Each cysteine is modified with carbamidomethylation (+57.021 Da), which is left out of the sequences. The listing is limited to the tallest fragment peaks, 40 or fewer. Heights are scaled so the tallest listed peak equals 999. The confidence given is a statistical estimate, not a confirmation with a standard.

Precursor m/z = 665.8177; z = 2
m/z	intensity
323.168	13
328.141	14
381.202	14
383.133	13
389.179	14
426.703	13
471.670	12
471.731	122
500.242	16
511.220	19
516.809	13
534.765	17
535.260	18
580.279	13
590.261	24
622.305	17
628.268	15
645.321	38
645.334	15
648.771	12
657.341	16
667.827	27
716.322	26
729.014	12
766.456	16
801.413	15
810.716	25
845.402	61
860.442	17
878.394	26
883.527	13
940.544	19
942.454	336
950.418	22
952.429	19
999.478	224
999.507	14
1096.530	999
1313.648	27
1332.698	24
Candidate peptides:
  SFPGPAETYYAK 0.99
Modifications: none | Intensity explained: 79% | Bonds covered: 7 of 11 | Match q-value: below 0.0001 | Protein match: 3-methyl-2-oxobutanoate hydroxymethyltransferase (panB, B8GVL8) | Residues: 262-273 | Observed mass: 1329.621 Da
Annotated peaks: {"323.17": "int. PGPA", "389.18": "b4", "471.73": "y8(2+)", "500.24": "y9(2+)", "622.31": "y11(2+)", "645.32": "y5", "845.40": "y7", "942.45": "y8", "950.42": "b9", "999.48": "y9", "1096.53": "y10"}

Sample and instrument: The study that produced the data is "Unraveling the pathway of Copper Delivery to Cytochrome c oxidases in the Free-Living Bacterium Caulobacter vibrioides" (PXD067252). The specimen is from Caulobacter vibrioides NA1000. Experimental condition: strain: NA1000; material: whole cells. enzyme=trypsin. The spectra were recorded on timsTOF Pro.